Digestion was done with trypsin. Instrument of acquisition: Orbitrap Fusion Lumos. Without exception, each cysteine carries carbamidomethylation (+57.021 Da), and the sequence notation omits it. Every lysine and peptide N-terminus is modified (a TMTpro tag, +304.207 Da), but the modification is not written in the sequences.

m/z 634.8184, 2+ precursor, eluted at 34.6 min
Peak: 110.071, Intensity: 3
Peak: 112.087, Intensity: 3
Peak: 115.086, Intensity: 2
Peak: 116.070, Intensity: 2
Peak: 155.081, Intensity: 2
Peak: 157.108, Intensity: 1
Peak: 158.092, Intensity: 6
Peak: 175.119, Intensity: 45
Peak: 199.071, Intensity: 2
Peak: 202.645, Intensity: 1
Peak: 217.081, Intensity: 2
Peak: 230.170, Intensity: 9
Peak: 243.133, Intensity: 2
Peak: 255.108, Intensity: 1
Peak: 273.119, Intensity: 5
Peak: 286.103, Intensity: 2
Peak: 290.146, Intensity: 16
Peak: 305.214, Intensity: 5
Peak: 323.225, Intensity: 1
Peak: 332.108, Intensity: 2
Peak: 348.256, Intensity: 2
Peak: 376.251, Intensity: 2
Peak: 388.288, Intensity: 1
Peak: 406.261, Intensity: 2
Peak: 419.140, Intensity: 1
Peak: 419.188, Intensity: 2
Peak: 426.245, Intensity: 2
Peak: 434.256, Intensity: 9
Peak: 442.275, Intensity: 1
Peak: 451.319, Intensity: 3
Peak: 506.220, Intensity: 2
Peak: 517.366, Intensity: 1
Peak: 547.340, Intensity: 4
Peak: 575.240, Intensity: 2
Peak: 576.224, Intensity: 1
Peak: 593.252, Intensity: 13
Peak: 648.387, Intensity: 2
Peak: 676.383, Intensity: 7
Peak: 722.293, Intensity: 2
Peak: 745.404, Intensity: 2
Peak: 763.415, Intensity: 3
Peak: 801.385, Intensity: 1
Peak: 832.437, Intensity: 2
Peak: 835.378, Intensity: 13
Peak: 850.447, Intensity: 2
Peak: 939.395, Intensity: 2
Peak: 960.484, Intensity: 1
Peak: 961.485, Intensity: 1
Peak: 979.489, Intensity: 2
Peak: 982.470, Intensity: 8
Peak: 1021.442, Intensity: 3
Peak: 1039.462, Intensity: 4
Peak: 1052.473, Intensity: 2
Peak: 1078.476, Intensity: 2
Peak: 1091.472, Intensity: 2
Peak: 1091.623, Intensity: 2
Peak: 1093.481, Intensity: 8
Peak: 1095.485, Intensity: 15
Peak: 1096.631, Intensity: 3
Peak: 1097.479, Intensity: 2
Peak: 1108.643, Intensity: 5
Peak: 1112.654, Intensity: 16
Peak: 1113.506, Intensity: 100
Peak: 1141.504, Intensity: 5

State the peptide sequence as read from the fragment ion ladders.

The precursor ion at m/z 634.8184 carries charge 2+, so its neutral mass is 1267.622 Da.

The y series goes from the C-terminus, and its starting value is water plus a proton (19.018):
y1 175.119: +156.101 = R
y2 290.146: +115.027 = D
y3 419.188: +129.042 = E
y4 506.220: +87.032 = S
y5 593.252: +87.032 = S
y6 722.293: +129.041 = E
y7 835.378: +113.085 = L/I
How far from the last y ion to MH+? 433.25 = E with the terminal +304.21

Here is the b series, read from the N-terminus and starting from a proton (1.007):
b1 434.256: +433.249 = E with the terminal +304.21
b2 547.340: +113.084 = L/I
b3 676.383: +129.043 = E
b4 763.415: +87.032 = S
b5 850.447: +87.032 = S
b6 979.489: +129.042 = E
From the final b ion to the full peptide (MH+, water subtracted): 271.13 = a gap (could be D + R, in either order)

ELESSEDR is the matched peptide, and its calculated mass is 1267.622 Da. Telling L from I takes more than these masses.

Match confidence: high, 99%
Assignments: y1 = 175.119 | y2 = 290.146 | y5 = 593.252 | y7 = 835.378 | b1 = 434.256 | b3 = 676.383 | y1-NH3 = 158.092 | y2-NH3 = 273.119 | intact tag = 305.214 | b2 = 547.340 | immonium R-NH3 = 112.087 | b4 = 763.415 | y6 = 722.293 | b5 = 850.447 | b5-H2O = 832.437 | a1 = 406.261 | y4 = 506.220 | b4-H2O = 745.404 | internal SED = 332.108 | y5-H2O = 575.240 | b6 = 979.489 | a3 = 648.387 | y3 = 419.188 | y5-NH3 = 576.224 | internal SSED = 419.140 | y1-H2O = 157.108 | b6-H2O = 961.485